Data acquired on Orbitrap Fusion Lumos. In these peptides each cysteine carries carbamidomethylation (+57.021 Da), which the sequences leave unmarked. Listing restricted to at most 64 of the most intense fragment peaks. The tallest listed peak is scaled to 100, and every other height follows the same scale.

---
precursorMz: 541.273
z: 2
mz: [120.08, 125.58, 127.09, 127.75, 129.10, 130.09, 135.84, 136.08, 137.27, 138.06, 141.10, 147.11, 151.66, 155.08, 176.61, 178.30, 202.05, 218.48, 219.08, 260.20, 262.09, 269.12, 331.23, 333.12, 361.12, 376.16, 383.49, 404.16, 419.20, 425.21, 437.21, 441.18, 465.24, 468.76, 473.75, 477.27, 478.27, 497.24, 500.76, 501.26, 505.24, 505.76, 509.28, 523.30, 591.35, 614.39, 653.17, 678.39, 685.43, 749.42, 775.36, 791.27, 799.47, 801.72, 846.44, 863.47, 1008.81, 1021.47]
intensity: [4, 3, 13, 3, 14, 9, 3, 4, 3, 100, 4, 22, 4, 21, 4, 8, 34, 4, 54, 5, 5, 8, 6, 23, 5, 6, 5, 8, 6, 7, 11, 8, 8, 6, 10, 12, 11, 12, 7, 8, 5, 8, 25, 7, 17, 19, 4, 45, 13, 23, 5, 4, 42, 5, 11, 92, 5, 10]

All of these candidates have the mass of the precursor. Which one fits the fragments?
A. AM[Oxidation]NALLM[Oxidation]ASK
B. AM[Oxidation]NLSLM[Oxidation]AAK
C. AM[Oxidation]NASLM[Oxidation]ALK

AM[Oxidation]NASLM[Oxidation]ALK, candidate C.

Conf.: firm
Ions assigned: y1-H2O (129.10), y1-NH3 (130.09), y1 (147.11), b2-CH4SO (155.08), b2 (219.08), y2 (260.20), internal M[Oxidation]N (262.09), b3-CH4SO (269.12), y3 (331.23), b3 (333.12), a4 (376.16), b4 (404.16), internal ASLM[Oxidation] (419.20), y9-CH4SO^2 (473.75), y4 (478.27), y9-NH3^2 (497.24), y9^2 (505.76), precursor-CH4SO^2 (509.28), y5 (591.35), y6-CH4SO (614.39), y6 (678.39), y7-CH4SO (685.43), y7 (749.42), y8-CH4SO (799.47), y8-NH3 (846.44), y8 (863.47)